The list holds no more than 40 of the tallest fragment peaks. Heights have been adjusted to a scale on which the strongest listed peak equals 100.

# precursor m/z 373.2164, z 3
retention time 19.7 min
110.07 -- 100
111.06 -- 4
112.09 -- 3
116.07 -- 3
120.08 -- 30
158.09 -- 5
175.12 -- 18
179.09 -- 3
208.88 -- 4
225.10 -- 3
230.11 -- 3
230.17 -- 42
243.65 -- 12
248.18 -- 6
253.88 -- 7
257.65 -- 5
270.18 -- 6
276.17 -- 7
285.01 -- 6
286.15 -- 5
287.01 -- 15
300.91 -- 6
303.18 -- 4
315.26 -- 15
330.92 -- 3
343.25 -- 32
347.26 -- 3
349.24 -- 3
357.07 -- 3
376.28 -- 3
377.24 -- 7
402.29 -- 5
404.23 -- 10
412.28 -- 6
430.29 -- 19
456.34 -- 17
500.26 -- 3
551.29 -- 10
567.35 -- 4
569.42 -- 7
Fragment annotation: Imm-H = 110.07 | Imm-R-NH3 = 112.09 | Imm-F = 120.08 | y1-NH3+ = 158.09 | y1+ = 175.12 | SH internal = 225.10 | TQ internal = 230.11 | cleaved tag = 230.17 | y2-NH3+ = 286.15 | y2+ = 303.18 | a1+ = 315.26 | b1+ = 343.25 | a2+ = 402.29 | y3+ = 404.23 | b2-H2O+ = 412.28 | b2+ = 430.29 | y4+ = 551.29 | b3+ = 567.35
Sequences that fit:
#1 (+229.16)-ISHFTQR	0.99
Modifications: a TMT 6/10/11-plex tag on the N-terminus | Calculated monoisotopic mass: 1116.6243 Da | Explained intensity: 70% | Bond coverage: 6 of 6 | Source protein: RNA polymerase II elongation factor ELL (ELL, P55199) | Protein's organism: Homo sapiens | Order not shown by the fragments: none

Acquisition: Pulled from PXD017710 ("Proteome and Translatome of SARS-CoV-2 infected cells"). Sample source (organism): Homo sapiens. The sample: run type: fraction series; material: cells; fraction: 8. enzyme=trypsin. The instrument in this experiment was Q Exactive HF; ions were fragmented by HCD.